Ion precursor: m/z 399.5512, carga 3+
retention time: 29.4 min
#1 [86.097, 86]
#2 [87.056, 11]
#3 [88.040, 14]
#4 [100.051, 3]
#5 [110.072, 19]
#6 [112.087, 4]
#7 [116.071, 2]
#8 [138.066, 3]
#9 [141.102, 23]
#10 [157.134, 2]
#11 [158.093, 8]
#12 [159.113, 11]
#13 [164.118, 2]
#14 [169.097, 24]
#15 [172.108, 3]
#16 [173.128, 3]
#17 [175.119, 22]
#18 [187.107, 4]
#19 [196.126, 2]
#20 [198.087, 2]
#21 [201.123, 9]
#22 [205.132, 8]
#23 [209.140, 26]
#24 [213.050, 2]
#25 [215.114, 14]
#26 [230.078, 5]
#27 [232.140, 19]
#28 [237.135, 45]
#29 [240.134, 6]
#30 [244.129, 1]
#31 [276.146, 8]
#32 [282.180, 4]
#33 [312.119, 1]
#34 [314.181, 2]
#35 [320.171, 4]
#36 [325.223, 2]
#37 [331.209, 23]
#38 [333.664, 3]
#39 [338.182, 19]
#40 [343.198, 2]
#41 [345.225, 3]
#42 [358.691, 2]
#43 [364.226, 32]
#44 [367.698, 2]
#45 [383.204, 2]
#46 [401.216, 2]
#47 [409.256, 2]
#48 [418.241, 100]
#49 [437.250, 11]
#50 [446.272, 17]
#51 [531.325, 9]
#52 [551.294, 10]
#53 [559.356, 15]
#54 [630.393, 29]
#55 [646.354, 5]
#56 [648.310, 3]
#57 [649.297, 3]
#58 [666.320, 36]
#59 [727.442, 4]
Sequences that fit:
1. HVTVNDLSVGR	almost certain
PTMs: none
Chemical formula: C50H85N17O17
Monoisotopic mass: 1195.6309 Da
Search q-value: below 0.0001
Source protein: Alkyl hydroperoxide reductase C (ahpC, Q1DC07)
Location: 137-147
Precursor neutral mass: 1195.632 Da
Residues the ladder does not order: H1-V2
Assignments:
immonium L/I	86.097
immonium N	87.056
immonium D	88.040
immonium H	110.072
immonium R-NH3	112.087
y(1)-NH3	158.093
internal SV-CO	159.113
internal VT-CO	173.128
y(1)	175.119
internal SV	187.107
internal VT	201.123
a(2)	209.140
y(2)-NH3	215.114
internal ND	230.078
y(2)	232.140
b(2)	237.135
internal SVG	244.129
y(3)-NH3	314.181
b(3)-H2O	320.171
y(3)	331.209
b(6)²⁺	333.664
b(3)	338.182
y(4)-NH3	401.216
a(4)	409.256
y(4)	418.241
b(4)	437.250
y(5)	531.325
b(5)	551.294
y(6)	646.354
b(6)-H2O	648.310
b(6)-NH3	649.297
b(6)	666.320
Probably mixed in: APAITGIR/2 at m/z 399.75, with b(2) 169.097, b(3) 240.134, y(3) 345.225, y(4) 446.272, y(5) 559.356, y(6) 630.393, y(7) 727.442

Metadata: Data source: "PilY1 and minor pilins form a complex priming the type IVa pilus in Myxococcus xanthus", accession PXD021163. The biological source of the sample is Myxococcus xanthus DK 1622. For digestion, trypsin was used. Spectra from Q Exactive.